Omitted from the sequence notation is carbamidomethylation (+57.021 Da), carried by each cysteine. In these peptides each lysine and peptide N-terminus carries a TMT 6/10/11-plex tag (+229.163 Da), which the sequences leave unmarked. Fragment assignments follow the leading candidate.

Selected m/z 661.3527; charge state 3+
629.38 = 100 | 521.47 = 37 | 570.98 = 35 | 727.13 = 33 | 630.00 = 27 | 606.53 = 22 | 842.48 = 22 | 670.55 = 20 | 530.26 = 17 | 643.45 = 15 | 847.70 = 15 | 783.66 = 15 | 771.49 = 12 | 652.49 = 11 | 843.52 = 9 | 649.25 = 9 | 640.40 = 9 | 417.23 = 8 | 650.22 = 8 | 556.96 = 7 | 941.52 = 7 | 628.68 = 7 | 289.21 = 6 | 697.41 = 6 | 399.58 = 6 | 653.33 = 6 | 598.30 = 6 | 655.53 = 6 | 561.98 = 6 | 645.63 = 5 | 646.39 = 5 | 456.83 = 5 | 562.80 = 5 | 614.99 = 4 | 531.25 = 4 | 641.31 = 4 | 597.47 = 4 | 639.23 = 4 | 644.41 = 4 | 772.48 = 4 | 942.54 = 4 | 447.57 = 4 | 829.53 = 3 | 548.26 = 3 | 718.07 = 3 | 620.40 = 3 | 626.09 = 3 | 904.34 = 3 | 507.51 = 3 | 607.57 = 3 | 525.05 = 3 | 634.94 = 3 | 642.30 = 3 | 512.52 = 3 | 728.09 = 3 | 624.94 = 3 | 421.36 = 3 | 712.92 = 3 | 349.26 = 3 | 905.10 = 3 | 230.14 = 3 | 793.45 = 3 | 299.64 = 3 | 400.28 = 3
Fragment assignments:
521.47: b7++
570.98: b8++
727.13: b11++
606.53: b9++
842.48: y8
670.55: b10++
530.26: y5
643.45: y6
847.70: b13++
783.66: b12++
771.49: y7
843.52: y8 iso1
417.23: y4
941.52: y9
289.21: y3
697.41: b4
598.30: b3
531.25: y5 iso1
644.41: y6 iso1
772.48: y7 iso1
942.54: y9 iso1
Candidates: {"ACHVTNEVAQLIQGGR": "99%"}
Mods: only the fixed ones
Elemental formula: C80[13C]4H141N26[15N]O26S
Calculated mass: 1981.0366 Da
Precursor mass error: -0.2 ppm
Matched intensity: 49%
Peptide ends: one end was not made by the enzyme

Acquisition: Sample source (organism): Rattus norvegicus. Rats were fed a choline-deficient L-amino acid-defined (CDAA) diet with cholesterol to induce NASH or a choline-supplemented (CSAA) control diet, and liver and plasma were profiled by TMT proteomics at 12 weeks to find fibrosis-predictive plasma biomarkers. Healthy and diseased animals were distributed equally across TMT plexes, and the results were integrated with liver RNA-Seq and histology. Sample conditions: strain: Han Wistar (RjHan:WI); time: 12 weeks on diet; diet: CDAA and CSAA animals mixed in one TMT plex. Enzymatic digestion was performed using trypsin. Instrument = Orbitrap Fusion Lumos; fragmentation = CID. The fragment scans are low resolution (about ±0.5 m/z).